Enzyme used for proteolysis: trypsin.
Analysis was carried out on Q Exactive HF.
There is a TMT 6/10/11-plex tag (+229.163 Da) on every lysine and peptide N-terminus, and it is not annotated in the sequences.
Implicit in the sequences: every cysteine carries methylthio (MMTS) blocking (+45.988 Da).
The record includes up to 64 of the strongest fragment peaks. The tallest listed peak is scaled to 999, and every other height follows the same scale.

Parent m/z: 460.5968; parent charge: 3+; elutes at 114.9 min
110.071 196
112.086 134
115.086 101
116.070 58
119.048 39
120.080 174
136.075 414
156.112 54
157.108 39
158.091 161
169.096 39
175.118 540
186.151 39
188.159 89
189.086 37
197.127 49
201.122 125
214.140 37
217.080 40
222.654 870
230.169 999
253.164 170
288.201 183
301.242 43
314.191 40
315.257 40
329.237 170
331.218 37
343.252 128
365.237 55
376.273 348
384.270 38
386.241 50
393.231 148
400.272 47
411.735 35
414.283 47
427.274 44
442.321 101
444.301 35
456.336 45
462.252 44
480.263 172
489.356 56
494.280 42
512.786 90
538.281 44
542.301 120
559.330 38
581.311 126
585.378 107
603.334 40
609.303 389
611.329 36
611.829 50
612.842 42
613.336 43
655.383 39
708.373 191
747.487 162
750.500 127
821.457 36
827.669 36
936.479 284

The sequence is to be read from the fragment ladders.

The precursor has m/z 460.5968 and charge 3+, which gives a neutral mass of 1378.769 Da.

y ladder, starting at 19.018 for water plus a proton, read from the C-terminus:
y1 175.118: +156.100 = R
y2 331.218: +156.100 = R
y3 444.301: +113.083 = L/I
y4 559.330: +115.029 = D
Delta mass, final y ion to intact peptide (MH+): 820.45 = an unread stretch

The b ions, taken from the N-terminus, build up from a proton (1.007):
b1 393.231: +392.224 = Y with the terminal +229.16
b2 480.263: +87.032 = S
b3 609.303: +129.040 = E
b4 708.373: +99.070 = V
b5 821.457: +113.084 = L/I
b6 936.479: +115.022 = D
The gap from the last b ion to the whole peptide (MH+, less water) is 425.29, which corresponds to an unread stretch

Match = YSEVLDLRR, mass (calc.) = 1378.777 Da. The mass differences alone cannot distinguish L from I.

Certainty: 0.99
Assigned peaks:
112.086: immonium R-NH3
136.075: immonium Y
157.108: y1-H2O
158.091: y1-NH3
175.118: y1
189.086: int SE-CO
214.140: y3-NH3²⁺
217.080: int SE
222.654: y3²⁺
230.169: tag ion
314.191: y2-NH3
331.218: y2
365.237: a1
386.241: y6²⁺
393.231: b1
427.274: y3-NH3
444.301: y3
462.252: b2-H2O
480.263: b2
494.280: y8²⁺
542.301: y4-NH3
559.330: y4
581.311: a3
603.334: b8²⁺
609.303: b3
655.383: y5-NH3
708.373: b4
821.457: b5
936.479: b6